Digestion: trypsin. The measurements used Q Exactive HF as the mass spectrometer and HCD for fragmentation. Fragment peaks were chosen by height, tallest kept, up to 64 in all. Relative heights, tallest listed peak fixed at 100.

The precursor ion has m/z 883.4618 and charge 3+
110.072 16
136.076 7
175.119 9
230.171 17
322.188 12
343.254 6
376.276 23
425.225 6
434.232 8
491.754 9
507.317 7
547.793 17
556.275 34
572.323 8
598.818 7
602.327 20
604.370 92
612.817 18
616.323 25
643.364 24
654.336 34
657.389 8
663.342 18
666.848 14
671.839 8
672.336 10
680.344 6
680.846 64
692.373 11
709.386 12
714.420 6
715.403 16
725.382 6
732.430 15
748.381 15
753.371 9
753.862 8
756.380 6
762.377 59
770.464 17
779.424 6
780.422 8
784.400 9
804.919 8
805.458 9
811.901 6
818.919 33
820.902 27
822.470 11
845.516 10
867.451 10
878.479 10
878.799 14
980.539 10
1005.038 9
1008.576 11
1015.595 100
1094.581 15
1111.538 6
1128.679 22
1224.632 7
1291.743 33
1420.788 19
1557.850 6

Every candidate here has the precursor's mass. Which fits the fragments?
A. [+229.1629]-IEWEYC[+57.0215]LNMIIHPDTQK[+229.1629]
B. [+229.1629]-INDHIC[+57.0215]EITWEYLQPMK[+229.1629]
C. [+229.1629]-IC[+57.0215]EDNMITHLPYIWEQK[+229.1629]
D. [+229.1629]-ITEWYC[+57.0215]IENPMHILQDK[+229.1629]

Candidate B: [+229.1629]-INDHIC[+57.0215]EITWEYLQPMK[+229.1629]. b and y ion matches: 2 for A, 18 for B, 2 for C and 3 for D.

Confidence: 0.99
What each peak is: immonium H = 110.072, immonium Y = 136.076, tag ion = 230.171, b1 = 343.254, y1 = 376.276, b6^2 = 491.754, y2 = 507.317, b7^2 = 556.275, b3 = 572.323, y3 = 604.370, b8^2 = 612.817, b9-H2O^2 = 654.336, b9^2 = 663.342, b4 = 709.386, y4-H2O = 714.420, y4-NH3 = 715.403, y4 = 732.430, b10^2 = 756.380, b11-H2O^2 = 811.901, b11^2 = 820.902, b5 = 822.470, y5 = 845.516, y6 = 1008.576, b7 = 1111.538, b8 = 1224.632